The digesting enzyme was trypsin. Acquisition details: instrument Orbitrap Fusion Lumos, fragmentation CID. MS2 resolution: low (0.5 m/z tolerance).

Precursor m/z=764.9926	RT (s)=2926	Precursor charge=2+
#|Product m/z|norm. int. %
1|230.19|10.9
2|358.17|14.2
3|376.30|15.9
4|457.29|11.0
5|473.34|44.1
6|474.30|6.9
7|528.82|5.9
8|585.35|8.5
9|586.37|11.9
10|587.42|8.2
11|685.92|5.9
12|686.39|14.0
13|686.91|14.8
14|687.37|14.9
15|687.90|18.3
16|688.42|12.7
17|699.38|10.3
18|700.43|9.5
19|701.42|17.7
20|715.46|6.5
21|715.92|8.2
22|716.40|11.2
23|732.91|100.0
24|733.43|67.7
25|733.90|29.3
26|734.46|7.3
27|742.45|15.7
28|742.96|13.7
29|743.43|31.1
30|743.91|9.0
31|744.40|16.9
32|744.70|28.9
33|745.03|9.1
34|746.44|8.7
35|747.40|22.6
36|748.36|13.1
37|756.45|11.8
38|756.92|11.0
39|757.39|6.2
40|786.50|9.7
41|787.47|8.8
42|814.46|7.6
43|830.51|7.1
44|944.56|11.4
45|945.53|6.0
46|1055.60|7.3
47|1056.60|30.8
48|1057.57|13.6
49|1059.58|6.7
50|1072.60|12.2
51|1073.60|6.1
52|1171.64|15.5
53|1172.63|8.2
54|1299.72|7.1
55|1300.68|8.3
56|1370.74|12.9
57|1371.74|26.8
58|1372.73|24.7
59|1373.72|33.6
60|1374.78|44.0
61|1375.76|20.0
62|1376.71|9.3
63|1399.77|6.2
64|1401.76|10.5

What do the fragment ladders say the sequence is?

Neutral mass 1527.971 Da (precursor m/z 764.9926, 2+).

Take water plus a proton (19.018) as the start and read the y series from the C-terminus:
y1 376.30: +357.28 = K(+229.16)
y2 473.34: +97.04 = P
y3 830.51: +357.17 = K(+229.16)
y4 944.56: +114.05 = N
y5 1072.60: +128.04 = Q
y6 1171.64: +99.04 = V
How far from the last y ion to MH+? 357.34 = Q with the terminal +229.16

We read the b series from the N-terminus, starting from a proton (1.007):
b1 358.17: +357.16 = Q with the terminal +229.16
b2 457.29: +99.12 = V
b3 585.35: +128.06 = Q
b4 699.38: +114.03 = N
b5 1056.60: +357.22 = K(+229.16)
From: last b ion; to: whole peptide (MH+ - H2O); difference: 454.37 = a gap that may be K(+229.16) + P (this step gives no order)

Sequence matched: [+229.1629]-QVQNK[+229.1629]PK[+229.1629] (theoretical mass 1527.971 Da).

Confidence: 0.99
Peak assignments: [(358.17, "b1"), (376.30, "y1"), (457.29, "b2"), (473.34, "y2"), (474.30, "y2+i"), (528.82, "b5^2"), (585.35, "b3"), (586.37, "y6^2"), (699.38, "b4"), (830.51, "y3"), (944.56, "y4"), (945.53, "y4+i"), (1055.60, "y5-NH3"), (1056.60, "b5"), (1057.57, "b5+i"), (1072.60, "y5"), (1073.60, "y5+i"), (1171.64, "y6"), (1172.63, "y6+i")]